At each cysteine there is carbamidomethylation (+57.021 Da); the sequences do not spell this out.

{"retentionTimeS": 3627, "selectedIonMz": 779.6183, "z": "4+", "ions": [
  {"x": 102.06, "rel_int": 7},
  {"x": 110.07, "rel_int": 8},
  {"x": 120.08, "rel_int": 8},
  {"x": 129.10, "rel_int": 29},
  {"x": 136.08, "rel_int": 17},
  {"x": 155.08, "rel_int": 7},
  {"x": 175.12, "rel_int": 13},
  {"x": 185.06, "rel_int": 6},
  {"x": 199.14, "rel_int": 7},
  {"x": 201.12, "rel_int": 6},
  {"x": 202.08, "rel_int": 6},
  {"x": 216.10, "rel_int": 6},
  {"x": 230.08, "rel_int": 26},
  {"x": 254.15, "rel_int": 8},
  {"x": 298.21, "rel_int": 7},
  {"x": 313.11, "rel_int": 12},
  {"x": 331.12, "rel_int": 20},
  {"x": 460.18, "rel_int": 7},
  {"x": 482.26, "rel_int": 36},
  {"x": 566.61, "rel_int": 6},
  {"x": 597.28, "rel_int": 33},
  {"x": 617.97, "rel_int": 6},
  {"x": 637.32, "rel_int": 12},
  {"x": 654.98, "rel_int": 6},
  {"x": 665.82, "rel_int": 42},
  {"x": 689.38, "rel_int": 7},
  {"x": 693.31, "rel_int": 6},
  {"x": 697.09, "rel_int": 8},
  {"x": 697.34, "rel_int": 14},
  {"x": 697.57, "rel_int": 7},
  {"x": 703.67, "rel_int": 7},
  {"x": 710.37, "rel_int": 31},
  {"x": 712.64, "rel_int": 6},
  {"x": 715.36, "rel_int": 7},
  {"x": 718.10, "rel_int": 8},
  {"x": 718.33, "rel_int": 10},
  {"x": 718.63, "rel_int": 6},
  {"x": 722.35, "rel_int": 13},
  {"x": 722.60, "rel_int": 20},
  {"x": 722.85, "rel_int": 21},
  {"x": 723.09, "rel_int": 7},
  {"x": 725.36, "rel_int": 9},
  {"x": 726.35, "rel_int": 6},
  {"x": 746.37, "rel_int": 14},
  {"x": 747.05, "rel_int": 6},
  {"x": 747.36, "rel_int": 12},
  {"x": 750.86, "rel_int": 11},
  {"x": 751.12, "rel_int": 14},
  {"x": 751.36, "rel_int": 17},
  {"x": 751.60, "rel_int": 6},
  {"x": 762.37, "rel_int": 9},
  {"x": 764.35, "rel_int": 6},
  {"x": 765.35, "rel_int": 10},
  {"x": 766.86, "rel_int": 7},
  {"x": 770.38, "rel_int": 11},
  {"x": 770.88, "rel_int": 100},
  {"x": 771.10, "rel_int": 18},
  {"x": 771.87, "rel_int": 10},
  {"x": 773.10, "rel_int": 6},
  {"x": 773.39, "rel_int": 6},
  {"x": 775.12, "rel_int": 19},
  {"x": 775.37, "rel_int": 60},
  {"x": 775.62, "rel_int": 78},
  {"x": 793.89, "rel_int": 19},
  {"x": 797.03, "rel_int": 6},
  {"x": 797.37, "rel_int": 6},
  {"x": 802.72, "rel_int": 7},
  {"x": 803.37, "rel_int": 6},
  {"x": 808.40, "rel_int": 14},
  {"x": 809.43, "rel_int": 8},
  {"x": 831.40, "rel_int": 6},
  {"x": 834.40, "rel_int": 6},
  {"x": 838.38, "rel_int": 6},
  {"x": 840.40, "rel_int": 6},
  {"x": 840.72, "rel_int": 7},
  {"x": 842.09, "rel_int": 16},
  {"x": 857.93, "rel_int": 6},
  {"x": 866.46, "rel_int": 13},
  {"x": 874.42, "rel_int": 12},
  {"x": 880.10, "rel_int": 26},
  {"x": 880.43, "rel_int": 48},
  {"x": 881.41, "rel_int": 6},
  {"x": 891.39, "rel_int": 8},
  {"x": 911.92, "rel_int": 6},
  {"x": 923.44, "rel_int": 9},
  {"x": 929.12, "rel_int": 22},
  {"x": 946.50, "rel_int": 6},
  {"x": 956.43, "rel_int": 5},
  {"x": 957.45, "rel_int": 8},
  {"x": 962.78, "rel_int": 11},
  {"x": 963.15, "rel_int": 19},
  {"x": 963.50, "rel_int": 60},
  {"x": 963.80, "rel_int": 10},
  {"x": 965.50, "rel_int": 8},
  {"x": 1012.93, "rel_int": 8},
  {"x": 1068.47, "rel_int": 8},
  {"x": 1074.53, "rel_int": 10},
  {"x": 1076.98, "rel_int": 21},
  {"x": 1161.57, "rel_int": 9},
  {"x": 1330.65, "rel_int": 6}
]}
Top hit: DNTFNTWKEQHQHDENKPGVIGSMFR (prob. 0.99)
PTMs: none
Molecular formula: C135H199N41O43S
Monoisotopic mass: 3114.4366 Da
Intensity explained: 56%
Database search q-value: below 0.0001
Measured neutral mass: 3114.444 Da
Peak annotations: 102.06 -> imm(E), 110.07 -> imm(H), 120.08 -> imm(F), 175.12 -> y1+, 202.08 -> a2+, 230.08 -> b2+, 254.15 -> internal PGV, 313.11 -> b3-H2O+, 331.12 -> b3+, 460.18 -> b4-H2O+, 482.26 -> y9++, 597.28 -> y5+, 617.97 -> y16+++, 697.09 -> y23++++, 697.34 -> y23++++ isotope, 703.67 -> y18+++, 710.37 -> y6+, 722.35 -> y24++++, 722.60 -> y24++++ isotope, 722.85 -> y24++++ 2nd isotope, 725.36 -> y13++, 746.37 -> y19+++, 750.86 -> y25++++, 765.35 -> b12++, 775.12 -> precursor-H2O++++, 775.37 -> precursor-NH3++++, 775.62 -> precursor-NH3++++ isotope, 793.89 -> y14++, 808.40 -> y20+++, 809.43 -> y7+, 840.40 -> b21+++, 842.09 -> y21+++, 857.93 -> y15++, 866.46 -> y8+, 880.10 -> y22+++, 880.43 -> y22+++ isotope, 891.39 -> b14++, 929.12 -> y23+++, 963.50 -> y9+, 1012.93 -> b16++, 1068.47 -> b17-NH3++, 1076.98 -> b17++

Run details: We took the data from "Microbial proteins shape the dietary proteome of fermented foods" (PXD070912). Digestion was done with trypsin. How were the spectra acquired? On Orbitrap Exploris 480, using HCD.